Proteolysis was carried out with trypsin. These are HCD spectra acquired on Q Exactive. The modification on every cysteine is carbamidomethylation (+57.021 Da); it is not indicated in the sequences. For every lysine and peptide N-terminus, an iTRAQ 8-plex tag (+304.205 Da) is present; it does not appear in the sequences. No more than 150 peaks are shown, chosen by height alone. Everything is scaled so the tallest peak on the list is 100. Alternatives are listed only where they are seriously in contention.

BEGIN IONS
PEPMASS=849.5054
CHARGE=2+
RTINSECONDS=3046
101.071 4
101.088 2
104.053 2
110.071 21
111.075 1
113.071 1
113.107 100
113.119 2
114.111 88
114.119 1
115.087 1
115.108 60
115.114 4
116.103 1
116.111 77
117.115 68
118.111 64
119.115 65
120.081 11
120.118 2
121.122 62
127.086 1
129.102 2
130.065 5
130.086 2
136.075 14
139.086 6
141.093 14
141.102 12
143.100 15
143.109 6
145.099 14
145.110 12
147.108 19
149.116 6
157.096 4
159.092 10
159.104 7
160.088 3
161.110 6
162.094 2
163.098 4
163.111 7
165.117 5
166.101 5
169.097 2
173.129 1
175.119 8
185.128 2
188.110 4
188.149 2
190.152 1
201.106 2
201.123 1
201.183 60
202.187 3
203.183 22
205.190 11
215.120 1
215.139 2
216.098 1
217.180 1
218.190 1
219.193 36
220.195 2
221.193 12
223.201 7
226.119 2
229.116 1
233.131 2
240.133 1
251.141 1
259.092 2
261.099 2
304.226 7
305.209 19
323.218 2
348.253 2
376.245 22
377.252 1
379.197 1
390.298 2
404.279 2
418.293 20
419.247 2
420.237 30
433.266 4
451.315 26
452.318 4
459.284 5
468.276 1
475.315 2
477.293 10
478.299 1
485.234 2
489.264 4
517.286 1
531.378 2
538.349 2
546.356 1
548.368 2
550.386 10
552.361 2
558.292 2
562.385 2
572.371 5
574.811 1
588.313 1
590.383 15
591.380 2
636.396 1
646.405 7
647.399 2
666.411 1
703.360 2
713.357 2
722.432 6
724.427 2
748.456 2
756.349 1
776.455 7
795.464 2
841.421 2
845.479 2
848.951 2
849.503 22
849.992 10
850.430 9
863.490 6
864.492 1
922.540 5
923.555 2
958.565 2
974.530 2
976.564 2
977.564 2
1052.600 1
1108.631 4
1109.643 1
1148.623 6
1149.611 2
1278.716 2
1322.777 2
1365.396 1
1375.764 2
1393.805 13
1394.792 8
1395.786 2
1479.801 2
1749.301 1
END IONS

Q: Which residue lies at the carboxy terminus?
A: It is lysine (K).

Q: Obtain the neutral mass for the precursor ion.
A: 1696.996 Da, calculated as (m/z − 1.00728) × 2.

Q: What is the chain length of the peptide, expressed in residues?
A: The peptide has 10 residues.

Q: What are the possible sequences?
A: ATLWSIGDVK
How sure: 99%

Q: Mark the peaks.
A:
m/z 451.32: y1+
m/z 550.39: y2+
m/z 722.43: y4+
m/z 922.54: y6+
m/z 1108.63: y7+
m/z 1322.78: y9+
m/z 376.25: b1+
m/z 477.29: b2+
m/z 590.38: b3+
m/z 776.46: b4+
m/z 863.49: b5+
m/z 976.56: b6+
m/z 1148.62: b8+
m/z 647.40: y3-H2O+
m/z 459.28: b2-H2O+
m/z 572.37: b3-H2O+
m/z 845.48: b5-H2O+
m/z 958.57: b6-H2O+
m/z 348.25: a1+
m/z 562.39: a3+
m/z 849.50: parent++
m/z 159.09: Imm-W
m/z 305.21: tag ion
m/z 113.11: reporter ion
m/z 113.12: reporter ion
m/z 114.11: reporter ion
m/z 114.12: reporter ion
m/z 115.11: reporter ion
m/z 115.11: reporter ion
m/z 116.10: reporter ion
m/z 116.11: reporter ion
m/z 117.12: reporter ion
m/z 118.11: reporter ion
m/z 119.12: reporter ion
m/z 120.12: reporter ion
m/z 121.12: reporter ion
m/z 377.25: b1+ 13C
m/z 452.32: y1+ 13C
m/z 478.30: b2+ 13C
m/z 864.49: b5+ 13C
m/z 977.56: b6+ 13C
m/z 1109.64: y7+ 13C

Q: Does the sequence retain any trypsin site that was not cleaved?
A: No.

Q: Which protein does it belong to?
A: Eukaryotic translation initiation factor 2A (PCOR1329_LOCUS59805, A0ABN9VQ64, Prorocentrum cordatum), residues 143 to 152.

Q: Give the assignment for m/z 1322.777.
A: That's y9+ at m/z 1322.777, in other words the last 9 residues (TLWSIGDVK), charge 1+.

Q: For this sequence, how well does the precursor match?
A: We calculate m/z 849.5059, so the error is -0.6 ppm.